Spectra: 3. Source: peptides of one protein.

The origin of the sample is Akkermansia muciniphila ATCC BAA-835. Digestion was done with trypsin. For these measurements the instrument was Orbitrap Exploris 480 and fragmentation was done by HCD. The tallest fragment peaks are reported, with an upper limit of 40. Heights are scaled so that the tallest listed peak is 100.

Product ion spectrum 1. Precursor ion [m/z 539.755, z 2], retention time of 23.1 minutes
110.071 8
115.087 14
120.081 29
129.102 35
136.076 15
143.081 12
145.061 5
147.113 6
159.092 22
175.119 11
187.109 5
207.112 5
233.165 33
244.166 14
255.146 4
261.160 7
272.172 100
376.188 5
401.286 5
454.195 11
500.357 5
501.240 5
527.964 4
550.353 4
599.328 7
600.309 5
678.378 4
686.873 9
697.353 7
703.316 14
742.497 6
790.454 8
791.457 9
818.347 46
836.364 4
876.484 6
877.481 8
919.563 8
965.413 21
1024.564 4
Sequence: IFDCVNDPR (prob. 99%)
Ion assignments:
110.071 8 unknown
115.087 14 unknown
120.081 29 imm. F
129.102 35 unknown
136.076 15 unknown
143.081 12 unknown
145.061 5 unknown
147.113 6 unknown
159.092 22 unknown
175.119 11 y1
187.109 5 unknown
207.112 5 unknown
233.165 33 a2
244.166 14 unknown
255.146 4 y2-NH3
261.160 7 b2
272.172 100 y2
376.188 5 b3
401.286 5 unknown
454.195 11 unknown
500.357 5 unknown
501.240 5 y4
527.964 4 unknown
550.353 4 unknown
599.328 7 unknown
600.309 5 y5
678.378 4 unknown
686.873 9 unknown
697.353 7 unknown
703.316 14 y6
742.497 6 unknown
790.454 8 unknown
791.457 9 unknown
818.347 46 y7
836.364 4 unknown
876.484 6 unknown
877.481 8 unknown
919.563 8 unknown
965.413 21 y8
1024.564 4 unknown

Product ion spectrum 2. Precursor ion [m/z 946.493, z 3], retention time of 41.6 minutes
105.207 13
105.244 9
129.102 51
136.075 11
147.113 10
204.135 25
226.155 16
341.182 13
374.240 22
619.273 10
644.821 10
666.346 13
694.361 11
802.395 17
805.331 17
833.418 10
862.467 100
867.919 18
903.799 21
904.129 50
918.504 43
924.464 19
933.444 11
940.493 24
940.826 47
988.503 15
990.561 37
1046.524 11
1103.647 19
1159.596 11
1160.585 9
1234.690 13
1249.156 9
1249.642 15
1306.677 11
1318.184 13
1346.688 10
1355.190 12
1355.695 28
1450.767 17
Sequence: KPDYDADKLIEVSEMLKPVYEGLGK (prob. 99%)
Ion assignments:
105.207 13 unknown
105.244 9 unknown
129.102 51 y1-H2O
136.075 11 imm. Y
147.113 10 y1
204.135 25 y2
226.155 16 b2
341.182 13 b3
374.240 22 y4
619.273 10 b5
644.821 10 b11++
666.346 13 y6
694.361 11 b12++
802.395 17 b14++
805.331 17 b7
833.418 10 unknown
862.467 100 y8
867.919 18 b15++
903.799 21 y24+++
904.129 50 y24+++ isotope
918.504 43 unknown
924.464 19 b16++
933.444 11 b8
940.493 24 precursor-H2O+++
940.826 47 precursor-NH3+++
988.503 15 b17++
990.561 37 y9
1046.524 11 b9
1103.647 19 y10
1159.596 11 b10
1160.585 9 unknown
1234.690 13 y11
1249.156 9 y22++
1249.642 15 unknown
1306.677 11 y23++
1318.184 13 unknown
1346.688 10 y12-NH3
1355.190 12 y24++
1355.695 28 y24++ isotope
1450.767 17 y13

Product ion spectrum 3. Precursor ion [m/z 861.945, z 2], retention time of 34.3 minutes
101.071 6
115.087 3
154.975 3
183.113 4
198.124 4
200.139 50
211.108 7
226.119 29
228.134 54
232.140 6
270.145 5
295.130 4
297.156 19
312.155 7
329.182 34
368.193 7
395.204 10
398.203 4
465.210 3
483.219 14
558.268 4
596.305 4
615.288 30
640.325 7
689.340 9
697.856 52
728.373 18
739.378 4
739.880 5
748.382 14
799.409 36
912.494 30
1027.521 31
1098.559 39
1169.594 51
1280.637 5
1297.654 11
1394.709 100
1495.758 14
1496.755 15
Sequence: NITPQAADIALGYYGR (prob. 99%)
Ion assignments:
101.071 6 imm. Q
115.087 3 unknown
154.975 3 unknown
183.113 4 unknown
198.124 4 int PQ-CO
200.139 50 a2
211.108 7 b2-NH3
226.119 29 int PQ
228.134 54 b2
232.140 6 y2
270.145 5 unknown
295.130 4 unknown
297.156 19 int PQA
312.155 7 b3-NH3
329.182 34 b3
368.193 7 int PQAA
395.204 10 y3
398.203 4 int TPQA
465.210 3 unknown
483.219 14 int PQAAD
558.268 4 y4
596.305 4 int PQAADI
615.288 30 y5
640.325 7 y12-H2O++
689.340 9 y13-NH3++
697.856 52 y13++
728.373 18 y6
739.378 4 y14-H2O++
739.880 5 y14-H2O++ isotope
748.382 14 y14++
799.409 36 y7
912.494 30 y8
1027.521 31 y9
1098.559 39 y10
1169.594 51 y11
1280.637 5 y12-NH3
1297.654 11 y12
1394.709 100 y13
1495.758 14 y14
1496.755 15 y14 isotope

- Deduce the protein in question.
  Methylmalonyl-CoA carboxytransferase (Amuc_2034, B2UP73).

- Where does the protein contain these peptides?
  IFDCVNDPR (115-123), KPDYDADKLIEVSEMLKPVYEGLGK (255-279), NITPQAADIALGYYGR (360-375).

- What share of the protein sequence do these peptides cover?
  The sequence coverage is 50 of 507 residues, equal to 10%.